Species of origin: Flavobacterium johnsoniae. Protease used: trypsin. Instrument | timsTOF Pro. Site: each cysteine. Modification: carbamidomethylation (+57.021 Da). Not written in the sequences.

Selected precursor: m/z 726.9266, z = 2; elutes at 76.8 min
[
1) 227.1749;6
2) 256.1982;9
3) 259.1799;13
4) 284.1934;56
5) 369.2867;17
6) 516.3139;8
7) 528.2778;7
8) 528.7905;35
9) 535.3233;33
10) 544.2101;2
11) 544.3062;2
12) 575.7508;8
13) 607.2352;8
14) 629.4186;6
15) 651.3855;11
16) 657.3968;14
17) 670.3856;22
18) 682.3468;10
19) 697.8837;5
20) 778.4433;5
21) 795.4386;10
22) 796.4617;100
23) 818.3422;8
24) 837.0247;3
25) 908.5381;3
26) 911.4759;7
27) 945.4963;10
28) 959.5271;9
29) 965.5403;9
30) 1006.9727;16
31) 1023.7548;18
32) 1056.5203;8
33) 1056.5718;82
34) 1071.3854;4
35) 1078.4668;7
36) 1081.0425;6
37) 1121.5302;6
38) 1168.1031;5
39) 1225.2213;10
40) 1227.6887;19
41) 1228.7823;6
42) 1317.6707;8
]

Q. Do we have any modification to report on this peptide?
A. No modifications to list.

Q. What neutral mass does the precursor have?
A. The value is 1451.839 Da, the product of (m/z − 1.00728) and 2.

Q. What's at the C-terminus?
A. Lysine, symbol K.

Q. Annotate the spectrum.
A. 227.1749 [b2]; 256.1982 [a3]; 284.1934 [b3]; 528.7905 [y10^2]; 535.3233 [internal PGGPLI]; 657.3968 [b6]; 670.3856 [y13^2]; 778.4433 [y8-H2O]; 796.4617 [y8]; 959.5271 [y9]; 965.5403 [b10]; 1056.5718 [y10]

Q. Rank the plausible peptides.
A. ILGLPYPGGPLIDK - very strong